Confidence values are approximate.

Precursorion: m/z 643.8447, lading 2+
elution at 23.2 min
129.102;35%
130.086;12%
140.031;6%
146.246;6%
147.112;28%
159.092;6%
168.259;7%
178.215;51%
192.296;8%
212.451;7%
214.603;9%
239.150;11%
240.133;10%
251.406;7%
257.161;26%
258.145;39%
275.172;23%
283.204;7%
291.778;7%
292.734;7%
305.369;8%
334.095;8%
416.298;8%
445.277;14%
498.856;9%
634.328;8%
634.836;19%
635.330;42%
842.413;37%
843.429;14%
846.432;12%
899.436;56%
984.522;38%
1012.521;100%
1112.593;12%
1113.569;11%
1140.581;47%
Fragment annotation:
m/z 147.11: y1+ +K
m/z 275.17: y2+ +Q
m/z 445.28: y4+ +GL
m/z 846.43: y8+
m/z 842.41: b8+
m/z 899.44: b9+ +G
m/z 1012.52: b10+ +L
m/z 1140.58: b11+ +Q
m/z 129.10: y1-H2O+
m/z 130.09: y1-NH3+
m/z 258.15: y2-NH3+
m/z 984.52: y9-H2O+
m/z 257.16: a3+
m/z 634.84: parent-H2O++
m/z 635.33: parent-NH3++
First choice: GNLRGNTEGLQK
P(correct): 0.90
Competing matches: none in contention
Chemical formula: C52H91N19O19 | Precursor error: +0.8 ppm | Share of listed intensity explained: 70% | Observed mass: 1285.675 Da | Order taken from the database: G1-R4, G5-E8

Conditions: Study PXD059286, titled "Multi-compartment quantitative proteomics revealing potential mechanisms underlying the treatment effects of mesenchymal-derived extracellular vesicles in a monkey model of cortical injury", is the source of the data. The sample was taken from Macaca mulatta. Conditions of this sample: material: depleted plasma; health: cortical injury of primary motor cortex; time: 14 days after injury (before second infusion). Proteolytic enzyme: trypsin. Instrument: Orbitrap Fusion Lumos; fragmentation: HCD.